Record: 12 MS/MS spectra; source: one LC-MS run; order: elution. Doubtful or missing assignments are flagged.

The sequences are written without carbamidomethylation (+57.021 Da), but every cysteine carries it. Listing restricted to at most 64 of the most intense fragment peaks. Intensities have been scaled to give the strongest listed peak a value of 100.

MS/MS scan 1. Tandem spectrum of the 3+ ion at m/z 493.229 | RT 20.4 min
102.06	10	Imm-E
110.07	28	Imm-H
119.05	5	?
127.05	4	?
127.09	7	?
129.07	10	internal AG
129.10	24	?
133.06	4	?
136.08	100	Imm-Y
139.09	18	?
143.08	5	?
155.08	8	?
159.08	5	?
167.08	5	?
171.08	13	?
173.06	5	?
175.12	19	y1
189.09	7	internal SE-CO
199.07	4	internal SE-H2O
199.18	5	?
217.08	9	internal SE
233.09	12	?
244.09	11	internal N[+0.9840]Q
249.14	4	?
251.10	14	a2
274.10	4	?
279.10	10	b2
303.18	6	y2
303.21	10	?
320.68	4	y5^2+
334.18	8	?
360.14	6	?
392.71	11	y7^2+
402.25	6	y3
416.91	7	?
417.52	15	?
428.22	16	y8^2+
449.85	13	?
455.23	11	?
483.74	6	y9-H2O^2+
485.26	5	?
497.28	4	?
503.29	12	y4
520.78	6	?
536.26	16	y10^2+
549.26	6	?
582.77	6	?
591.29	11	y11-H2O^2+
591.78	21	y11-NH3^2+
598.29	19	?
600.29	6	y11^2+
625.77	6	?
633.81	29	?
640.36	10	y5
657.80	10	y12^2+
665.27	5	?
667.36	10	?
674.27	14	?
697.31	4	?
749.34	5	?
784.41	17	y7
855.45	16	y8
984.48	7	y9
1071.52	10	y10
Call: YN[+0.9840]QSEAGSHTVQR
Conf.: secure, 99%

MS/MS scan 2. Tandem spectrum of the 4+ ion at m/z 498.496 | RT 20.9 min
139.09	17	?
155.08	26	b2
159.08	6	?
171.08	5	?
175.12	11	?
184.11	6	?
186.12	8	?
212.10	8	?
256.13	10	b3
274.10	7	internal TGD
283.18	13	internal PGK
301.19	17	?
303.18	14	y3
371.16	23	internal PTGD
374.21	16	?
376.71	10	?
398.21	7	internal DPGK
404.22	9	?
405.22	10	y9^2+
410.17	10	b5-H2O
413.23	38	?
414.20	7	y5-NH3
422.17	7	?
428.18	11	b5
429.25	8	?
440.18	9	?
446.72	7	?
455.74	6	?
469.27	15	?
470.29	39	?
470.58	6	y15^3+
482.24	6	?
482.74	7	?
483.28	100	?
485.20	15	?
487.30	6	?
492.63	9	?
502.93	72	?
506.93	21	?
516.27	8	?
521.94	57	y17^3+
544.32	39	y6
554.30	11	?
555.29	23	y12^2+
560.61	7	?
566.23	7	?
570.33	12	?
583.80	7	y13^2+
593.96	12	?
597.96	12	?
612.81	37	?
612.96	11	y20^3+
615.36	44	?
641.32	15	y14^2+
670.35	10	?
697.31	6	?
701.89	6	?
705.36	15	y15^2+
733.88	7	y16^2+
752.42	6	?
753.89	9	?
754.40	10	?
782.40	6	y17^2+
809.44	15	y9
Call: GPTGDPGKN[+0.9840]GDKGHAGLAGARG
Conf.: secure, 98%

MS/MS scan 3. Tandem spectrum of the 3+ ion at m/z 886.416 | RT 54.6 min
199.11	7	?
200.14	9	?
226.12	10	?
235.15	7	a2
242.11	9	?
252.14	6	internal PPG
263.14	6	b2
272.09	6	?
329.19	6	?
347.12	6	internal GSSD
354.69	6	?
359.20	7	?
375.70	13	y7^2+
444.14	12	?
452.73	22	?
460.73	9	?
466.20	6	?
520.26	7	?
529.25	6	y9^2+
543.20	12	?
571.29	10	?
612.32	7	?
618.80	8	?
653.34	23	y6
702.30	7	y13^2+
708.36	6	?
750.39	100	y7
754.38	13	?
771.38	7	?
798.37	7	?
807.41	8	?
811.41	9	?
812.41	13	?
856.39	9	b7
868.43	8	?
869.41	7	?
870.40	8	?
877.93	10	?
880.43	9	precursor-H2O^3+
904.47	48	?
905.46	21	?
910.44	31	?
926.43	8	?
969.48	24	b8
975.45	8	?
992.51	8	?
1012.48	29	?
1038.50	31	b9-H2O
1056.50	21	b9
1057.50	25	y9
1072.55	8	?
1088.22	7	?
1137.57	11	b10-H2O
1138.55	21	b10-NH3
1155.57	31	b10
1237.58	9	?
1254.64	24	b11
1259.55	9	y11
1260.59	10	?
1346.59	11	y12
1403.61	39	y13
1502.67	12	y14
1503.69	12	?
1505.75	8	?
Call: VYLHN[+0.9840]NNISVVGSSDFCPPGHNTK
Conf.: outside chance, 35%
Not ruled out: VYLHNNN[+0.9840]ISVVGSSDFCPPGHNTK - outside chance, 30%; VYLHNN[+0.9840]NISVVGSSDFCPPGHNTK - outside chance, 25%

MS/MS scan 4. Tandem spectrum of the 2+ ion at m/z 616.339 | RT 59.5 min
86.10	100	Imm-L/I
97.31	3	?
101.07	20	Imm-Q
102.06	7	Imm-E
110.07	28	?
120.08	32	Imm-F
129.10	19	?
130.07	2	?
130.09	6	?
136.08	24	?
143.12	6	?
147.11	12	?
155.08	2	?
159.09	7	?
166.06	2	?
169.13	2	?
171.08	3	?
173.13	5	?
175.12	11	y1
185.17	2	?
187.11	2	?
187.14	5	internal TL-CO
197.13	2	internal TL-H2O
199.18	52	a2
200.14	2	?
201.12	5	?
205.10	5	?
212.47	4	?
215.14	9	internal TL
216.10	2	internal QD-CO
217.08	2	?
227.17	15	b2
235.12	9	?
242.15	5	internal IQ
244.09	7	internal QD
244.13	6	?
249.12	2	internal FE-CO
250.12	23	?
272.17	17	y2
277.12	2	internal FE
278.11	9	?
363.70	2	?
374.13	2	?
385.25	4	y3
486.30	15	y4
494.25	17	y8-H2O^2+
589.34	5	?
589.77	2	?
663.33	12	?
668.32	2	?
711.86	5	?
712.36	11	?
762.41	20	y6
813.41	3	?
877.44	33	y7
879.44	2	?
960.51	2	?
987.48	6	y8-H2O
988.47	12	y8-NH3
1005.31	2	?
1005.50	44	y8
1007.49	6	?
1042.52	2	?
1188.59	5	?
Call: LIQDFETLPR
Conf.: secure, 99%

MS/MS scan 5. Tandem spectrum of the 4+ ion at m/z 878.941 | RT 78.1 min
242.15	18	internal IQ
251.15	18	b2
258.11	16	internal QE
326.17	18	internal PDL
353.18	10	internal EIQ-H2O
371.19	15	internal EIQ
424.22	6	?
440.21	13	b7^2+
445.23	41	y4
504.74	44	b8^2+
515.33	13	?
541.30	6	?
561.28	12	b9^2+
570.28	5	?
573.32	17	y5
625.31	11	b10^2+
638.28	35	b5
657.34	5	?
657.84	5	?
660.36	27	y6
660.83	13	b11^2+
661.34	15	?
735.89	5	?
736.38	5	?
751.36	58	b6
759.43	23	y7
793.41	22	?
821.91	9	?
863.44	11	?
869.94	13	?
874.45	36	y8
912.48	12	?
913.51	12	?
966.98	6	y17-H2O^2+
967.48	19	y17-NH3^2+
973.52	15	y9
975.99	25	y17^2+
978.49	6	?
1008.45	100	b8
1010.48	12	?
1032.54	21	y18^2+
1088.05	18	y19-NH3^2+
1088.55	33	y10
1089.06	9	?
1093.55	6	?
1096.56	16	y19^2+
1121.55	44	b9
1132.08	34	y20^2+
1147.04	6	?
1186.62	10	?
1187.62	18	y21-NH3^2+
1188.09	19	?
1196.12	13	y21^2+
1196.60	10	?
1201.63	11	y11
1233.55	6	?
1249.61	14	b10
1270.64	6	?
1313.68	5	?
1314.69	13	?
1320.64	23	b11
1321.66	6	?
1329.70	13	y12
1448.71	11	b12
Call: LHEEEIQELQAQIQEQHVQIDVDVSKPDLT as its M+1 isotope
Conf.: probable, 90%

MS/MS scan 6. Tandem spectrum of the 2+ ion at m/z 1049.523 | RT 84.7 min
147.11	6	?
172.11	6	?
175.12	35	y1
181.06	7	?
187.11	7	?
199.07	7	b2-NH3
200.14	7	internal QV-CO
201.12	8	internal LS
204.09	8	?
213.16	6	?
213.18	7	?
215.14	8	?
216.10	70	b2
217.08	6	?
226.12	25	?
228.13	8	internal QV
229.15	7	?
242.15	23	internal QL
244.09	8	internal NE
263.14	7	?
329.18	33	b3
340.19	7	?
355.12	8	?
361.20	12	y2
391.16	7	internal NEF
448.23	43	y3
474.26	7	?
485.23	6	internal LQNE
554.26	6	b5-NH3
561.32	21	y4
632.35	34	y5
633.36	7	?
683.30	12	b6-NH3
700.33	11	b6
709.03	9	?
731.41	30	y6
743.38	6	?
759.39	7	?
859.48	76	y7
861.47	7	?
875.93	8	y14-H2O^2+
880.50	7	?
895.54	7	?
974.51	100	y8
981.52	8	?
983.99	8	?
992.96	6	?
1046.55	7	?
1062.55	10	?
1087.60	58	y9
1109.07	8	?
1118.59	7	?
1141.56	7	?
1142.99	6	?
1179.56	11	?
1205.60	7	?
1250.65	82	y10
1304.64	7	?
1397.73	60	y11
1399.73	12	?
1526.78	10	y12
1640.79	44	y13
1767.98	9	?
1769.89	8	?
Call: SQLQNEFYLDQVALSWR as its M+1 isotope
Conf.: probable, 90%

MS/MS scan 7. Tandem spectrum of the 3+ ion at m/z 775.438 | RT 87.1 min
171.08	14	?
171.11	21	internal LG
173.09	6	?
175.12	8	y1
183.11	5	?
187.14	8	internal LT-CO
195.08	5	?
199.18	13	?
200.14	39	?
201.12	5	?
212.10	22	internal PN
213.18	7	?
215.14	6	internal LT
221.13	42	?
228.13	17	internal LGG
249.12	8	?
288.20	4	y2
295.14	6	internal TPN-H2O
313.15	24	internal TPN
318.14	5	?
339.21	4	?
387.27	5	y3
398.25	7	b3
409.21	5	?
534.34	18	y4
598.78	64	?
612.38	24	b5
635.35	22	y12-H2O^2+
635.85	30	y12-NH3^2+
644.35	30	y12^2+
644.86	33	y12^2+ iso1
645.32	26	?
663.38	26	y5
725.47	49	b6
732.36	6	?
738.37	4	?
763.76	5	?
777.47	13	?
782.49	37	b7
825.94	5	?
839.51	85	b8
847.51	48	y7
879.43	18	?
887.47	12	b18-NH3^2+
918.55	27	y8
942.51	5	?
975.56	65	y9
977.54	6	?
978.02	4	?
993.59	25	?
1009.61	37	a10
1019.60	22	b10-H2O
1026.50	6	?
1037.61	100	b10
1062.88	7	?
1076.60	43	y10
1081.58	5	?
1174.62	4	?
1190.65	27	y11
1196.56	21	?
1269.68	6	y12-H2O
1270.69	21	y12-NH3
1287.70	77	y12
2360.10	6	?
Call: RQLTLLGGPTPNTGAALEFVLR
Conf.: secure, 99%

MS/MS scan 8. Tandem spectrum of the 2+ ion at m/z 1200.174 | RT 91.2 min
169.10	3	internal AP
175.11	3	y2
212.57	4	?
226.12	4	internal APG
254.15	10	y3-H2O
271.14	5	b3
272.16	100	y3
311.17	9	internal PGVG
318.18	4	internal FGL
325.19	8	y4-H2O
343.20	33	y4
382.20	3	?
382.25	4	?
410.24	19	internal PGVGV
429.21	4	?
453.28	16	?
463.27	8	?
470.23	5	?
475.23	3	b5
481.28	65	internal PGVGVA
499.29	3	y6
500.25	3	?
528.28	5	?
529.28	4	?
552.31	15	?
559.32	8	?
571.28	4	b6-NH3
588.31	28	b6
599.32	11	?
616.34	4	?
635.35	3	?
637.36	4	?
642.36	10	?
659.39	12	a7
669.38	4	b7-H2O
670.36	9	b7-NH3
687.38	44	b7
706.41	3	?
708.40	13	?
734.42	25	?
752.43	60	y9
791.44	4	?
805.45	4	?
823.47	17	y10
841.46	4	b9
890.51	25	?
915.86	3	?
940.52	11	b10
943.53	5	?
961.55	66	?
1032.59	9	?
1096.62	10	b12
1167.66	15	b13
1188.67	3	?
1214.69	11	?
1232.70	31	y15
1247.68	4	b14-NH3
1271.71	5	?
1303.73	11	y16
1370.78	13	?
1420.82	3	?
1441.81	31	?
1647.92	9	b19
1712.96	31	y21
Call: AAQFGLVPGVGVAPGVGVAPGVGVAPGV
Conf.: secure, 99%

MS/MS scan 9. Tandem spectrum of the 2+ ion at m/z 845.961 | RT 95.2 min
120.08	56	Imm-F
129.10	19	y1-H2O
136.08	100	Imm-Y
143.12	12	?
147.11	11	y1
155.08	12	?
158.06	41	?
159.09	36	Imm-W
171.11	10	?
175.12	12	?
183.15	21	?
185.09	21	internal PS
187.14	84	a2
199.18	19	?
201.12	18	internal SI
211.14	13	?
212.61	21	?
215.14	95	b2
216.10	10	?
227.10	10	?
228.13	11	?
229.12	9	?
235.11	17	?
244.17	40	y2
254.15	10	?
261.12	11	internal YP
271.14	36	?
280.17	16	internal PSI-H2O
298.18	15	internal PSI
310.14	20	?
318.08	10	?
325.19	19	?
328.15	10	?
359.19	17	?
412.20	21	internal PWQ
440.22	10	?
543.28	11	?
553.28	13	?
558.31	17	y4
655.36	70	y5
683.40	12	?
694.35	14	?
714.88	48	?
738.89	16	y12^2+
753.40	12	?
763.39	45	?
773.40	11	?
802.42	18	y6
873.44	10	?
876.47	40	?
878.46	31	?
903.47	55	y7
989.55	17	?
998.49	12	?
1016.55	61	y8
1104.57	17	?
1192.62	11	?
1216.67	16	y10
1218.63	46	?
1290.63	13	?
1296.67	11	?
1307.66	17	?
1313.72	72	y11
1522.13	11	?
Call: TLYPSILTFPWQPK
Conf.: secure, 99%

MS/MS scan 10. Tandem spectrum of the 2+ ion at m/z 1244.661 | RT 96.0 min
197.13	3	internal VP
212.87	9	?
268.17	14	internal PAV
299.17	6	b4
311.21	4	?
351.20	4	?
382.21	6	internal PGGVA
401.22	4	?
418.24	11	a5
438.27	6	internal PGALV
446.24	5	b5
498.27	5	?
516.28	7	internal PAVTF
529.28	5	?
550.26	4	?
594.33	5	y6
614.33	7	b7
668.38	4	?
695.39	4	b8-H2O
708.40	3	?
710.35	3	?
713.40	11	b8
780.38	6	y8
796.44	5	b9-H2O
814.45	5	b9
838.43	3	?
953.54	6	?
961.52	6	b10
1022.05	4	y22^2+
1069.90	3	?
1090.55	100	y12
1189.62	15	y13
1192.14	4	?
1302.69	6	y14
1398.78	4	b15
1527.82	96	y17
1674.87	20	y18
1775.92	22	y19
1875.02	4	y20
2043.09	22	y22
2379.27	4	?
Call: GLGAFPAVTFPGALVPGGVADAAAAYK
Conf.: probable, 90%

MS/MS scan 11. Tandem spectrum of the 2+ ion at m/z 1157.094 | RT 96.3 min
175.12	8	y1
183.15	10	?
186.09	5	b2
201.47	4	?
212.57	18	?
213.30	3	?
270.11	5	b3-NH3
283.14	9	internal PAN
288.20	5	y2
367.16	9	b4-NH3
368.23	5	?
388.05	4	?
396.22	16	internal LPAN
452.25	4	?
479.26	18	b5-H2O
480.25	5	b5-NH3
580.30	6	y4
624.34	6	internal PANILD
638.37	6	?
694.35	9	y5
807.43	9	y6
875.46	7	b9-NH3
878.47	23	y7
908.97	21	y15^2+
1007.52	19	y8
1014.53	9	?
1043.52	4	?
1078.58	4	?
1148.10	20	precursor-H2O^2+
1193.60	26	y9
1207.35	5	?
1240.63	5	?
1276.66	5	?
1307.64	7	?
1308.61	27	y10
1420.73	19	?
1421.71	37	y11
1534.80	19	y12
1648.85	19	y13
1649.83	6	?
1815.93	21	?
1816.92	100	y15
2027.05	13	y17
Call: QGTPLPANILDWQ[+0.9840]ALNYEIR
Conf.: secure, 99%

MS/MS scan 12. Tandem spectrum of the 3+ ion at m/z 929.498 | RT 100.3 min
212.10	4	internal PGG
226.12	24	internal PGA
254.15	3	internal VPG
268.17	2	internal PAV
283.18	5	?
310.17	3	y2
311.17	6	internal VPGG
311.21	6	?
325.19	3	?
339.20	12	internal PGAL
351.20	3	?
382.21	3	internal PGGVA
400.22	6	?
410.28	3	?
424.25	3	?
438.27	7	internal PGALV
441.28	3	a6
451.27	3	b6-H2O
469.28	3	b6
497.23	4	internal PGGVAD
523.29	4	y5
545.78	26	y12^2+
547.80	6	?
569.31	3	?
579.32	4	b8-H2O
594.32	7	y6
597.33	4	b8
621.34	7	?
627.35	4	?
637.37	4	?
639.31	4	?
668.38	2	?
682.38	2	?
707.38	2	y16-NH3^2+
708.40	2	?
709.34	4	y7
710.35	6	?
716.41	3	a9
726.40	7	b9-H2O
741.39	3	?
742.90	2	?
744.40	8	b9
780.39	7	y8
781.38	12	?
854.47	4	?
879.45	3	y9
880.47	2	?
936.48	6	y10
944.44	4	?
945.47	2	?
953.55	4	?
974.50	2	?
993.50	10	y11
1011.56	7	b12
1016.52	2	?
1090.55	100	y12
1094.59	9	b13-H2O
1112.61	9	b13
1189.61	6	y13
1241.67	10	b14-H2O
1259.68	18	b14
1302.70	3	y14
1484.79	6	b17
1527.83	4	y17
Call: GLGAGLGAFPAVTFPGALVPGGVADAAAAYK
Conf.: secure, 99%

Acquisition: Derived from Homo sapiens. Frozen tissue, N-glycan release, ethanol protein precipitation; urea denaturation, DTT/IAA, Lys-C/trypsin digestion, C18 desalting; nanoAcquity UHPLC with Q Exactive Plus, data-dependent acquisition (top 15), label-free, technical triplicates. Experimental condition: material: lung tissue; clinical group: adjacent non-malignant lung tissue; method: nanoLC-MS/MS, Q Exactive Plus, data-dependent, label-free. Note that fragmentation was by HCD.